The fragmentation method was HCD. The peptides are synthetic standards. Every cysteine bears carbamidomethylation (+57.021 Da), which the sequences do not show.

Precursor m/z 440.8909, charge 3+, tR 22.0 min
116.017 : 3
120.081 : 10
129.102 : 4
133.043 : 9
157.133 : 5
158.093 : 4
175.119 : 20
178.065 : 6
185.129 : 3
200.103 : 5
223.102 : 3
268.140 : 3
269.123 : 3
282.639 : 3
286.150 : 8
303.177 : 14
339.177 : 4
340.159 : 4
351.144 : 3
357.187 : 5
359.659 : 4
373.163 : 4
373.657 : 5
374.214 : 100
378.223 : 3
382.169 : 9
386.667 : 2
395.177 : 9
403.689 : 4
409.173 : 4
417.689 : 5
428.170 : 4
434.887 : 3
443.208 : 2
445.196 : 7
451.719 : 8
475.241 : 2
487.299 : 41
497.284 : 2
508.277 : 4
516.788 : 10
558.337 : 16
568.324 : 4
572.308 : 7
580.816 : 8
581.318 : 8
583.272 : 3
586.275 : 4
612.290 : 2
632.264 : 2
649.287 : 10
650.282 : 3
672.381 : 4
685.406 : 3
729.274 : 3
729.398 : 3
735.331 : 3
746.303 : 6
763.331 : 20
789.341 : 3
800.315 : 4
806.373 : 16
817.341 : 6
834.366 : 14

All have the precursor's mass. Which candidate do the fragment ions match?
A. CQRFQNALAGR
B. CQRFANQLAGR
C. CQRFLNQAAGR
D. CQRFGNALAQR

D.

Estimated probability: 99%
Interpreted peaks:
y1 175.119
y2 303.177
y3 374.214
y4 487.299
y5 558.337
y6 672.381
y7 729.398
y9^2 516.788
y10^2 580.816
b3 445.196
b3^2 223.102
b5 649.287
b6 763.331
b6^2 382.169
b7 834.366
b7^2 417.689
y1-NH3 158.093
y2-NH3 286.150
y3-NH3 357.187
y9-NH3^2 508.277
y10-NH3^2 572.308
b3-NH3 428.170
b5-NH3 632.264
b6-NH3 746.303
b6-H2O^2 373.163
b6-NH3^2 373.657
b7-NH3 817.341
b7-NH3^2 409.173
a1 133.043
a6 735.331
a7 806.373
p-H2O^3 434.887
internal AL-CO 157.133
internal AL 185.129
internal AQ 200.103
internal RFGN 475.241
immonium F 120.081
y10^2 M+1 581.318